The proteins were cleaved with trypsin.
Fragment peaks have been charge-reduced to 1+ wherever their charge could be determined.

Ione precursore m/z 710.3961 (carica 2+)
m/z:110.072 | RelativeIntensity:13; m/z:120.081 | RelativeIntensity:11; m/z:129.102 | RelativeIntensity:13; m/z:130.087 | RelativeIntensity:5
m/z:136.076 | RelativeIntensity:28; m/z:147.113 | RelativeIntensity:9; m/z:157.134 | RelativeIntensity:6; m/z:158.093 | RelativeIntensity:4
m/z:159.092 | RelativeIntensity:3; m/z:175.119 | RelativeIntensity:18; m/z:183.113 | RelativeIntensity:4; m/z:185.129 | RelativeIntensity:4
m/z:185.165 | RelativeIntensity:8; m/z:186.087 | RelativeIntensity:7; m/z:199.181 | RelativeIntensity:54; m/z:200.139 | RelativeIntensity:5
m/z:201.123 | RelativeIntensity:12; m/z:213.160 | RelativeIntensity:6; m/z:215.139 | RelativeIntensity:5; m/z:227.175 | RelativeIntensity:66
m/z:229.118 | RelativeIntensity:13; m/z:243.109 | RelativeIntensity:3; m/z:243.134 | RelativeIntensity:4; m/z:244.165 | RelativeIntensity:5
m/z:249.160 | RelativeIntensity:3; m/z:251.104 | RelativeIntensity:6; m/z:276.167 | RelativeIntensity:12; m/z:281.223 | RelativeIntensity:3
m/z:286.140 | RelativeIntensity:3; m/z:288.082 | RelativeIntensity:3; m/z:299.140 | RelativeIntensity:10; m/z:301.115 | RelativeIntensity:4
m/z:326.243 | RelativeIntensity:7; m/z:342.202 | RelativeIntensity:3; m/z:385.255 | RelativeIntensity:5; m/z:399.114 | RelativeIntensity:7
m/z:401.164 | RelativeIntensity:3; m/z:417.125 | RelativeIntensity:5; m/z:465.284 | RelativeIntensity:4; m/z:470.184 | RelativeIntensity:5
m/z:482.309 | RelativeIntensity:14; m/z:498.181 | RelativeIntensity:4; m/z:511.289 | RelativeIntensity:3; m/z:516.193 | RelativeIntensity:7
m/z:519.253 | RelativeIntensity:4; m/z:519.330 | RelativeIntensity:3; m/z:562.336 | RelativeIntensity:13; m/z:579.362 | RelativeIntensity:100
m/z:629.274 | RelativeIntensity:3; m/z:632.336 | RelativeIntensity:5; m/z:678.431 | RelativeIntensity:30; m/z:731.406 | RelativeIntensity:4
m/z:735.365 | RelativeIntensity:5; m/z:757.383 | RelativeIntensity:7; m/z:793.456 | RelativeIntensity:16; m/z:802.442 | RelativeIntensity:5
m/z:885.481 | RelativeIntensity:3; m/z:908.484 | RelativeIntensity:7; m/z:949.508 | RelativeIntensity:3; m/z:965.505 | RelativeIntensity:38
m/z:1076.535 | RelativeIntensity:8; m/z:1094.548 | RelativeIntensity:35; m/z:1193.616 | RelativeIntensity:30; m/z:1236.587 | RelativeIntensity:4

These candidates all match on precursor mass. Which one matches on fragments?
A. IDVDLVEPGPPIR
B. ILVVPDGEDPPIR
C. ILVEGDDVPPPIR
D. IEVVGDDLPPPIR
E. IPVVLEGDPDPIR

(C)
Matching b and y ions: 4 for A, 7 for B, 12 for C, 6 for D and 2 for E.

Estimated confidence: 99%
Peaks accounted for:
* 158.093 = y1-NH3
* 175.119 = y1
* 185.165 = int(LV-CO)
* 199.181 = a2
* 201.123 = int(VE-CO)
* 213.160 = int(LV)
* 227.175 = b2
* 229.118 = int(VE)
* 286.140 = int(VEG)
* 288.082 = int(GDD)
* 326.243 = b3
* 342.202 = int(LVE)
* 385.255 = y3
* 401.164 = int(VEGD)
* 417.125 = int(EGDD)
* 465.284 = y4-NH3
* 482.309 = y4
* 562.336 = y5-NH3
* 579.362 = y5
* 678.431 = y6
* 793.456 = y7
* 908.484 = y8
* 965.505 = y9
* 1076.535 = y10-H2O
* 1094.548 = y10
* 1193.616 = y11